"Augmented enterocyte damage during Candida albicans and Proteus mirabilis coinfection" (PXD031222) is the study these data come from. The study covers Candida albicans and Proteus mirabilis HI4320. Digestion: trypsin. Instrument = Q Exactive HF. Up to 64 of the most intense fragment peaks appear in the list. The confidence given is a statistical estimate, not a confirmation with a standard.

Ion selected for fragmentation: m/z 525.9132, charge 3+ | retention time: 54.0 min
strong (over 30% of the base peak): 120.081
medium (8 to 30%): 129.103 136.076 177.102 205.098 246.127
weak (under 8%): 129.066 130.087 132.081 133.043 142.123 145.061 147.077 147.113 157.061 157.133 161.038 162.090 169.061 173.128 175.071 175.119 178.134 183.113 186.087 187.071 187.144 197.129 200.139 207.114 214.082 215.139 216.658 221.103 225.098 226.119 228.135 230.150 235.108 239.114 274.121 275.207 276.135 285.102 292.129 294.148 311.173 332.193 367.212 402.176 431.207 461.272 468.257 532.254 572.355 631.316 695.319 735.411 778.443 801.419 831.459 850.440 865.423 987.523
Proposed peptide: FGFSSGQGLYTHM[Oxidation]K
Confidence: near certain
Not ruled out: none
Formula: C71H102N18O21S
Theoretical neutral mass: 1574.7188 Da
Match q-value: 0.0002
Source protein: Aspartate--ammonia ligase (asnA, B4F0D5)
Residues: 84-97
Organism: Proteus mirabilis
Neutral mass: 1574.718 Da
Ion assignments:
120.081,immonium F
129.103,y(1)-H2O
130.087,y(1)-NH3
136.076,immonium Y
145.061,int(SG)
147.077,int(SS-CO)
147.113,y(1)
157.061,int(SS-H2O)
175.071,int(SS)
177.102,a(2)
186.087,int(GQ)
205.098,b(2)
207.114,int(FS-CO)
221.103,int(TH-H2O)
230.150,y(2)-CH4SO
235.108,int(FS)
239.114,int(TH)
274.121,int(GFS-H2O)
276.135,y(2)-H2O
285.102,int(HM[Oxidation])
292.129,int(GFS)
294.148,y(2)
367.212,y(3)-CH4SO
402.176,int(YTH)
431.207,y(3)
468.257,y(4)-CH4SO
532.254,y(4)
631.316,y(5)-CH4SO
695.319,y(5)
865.423,y(7)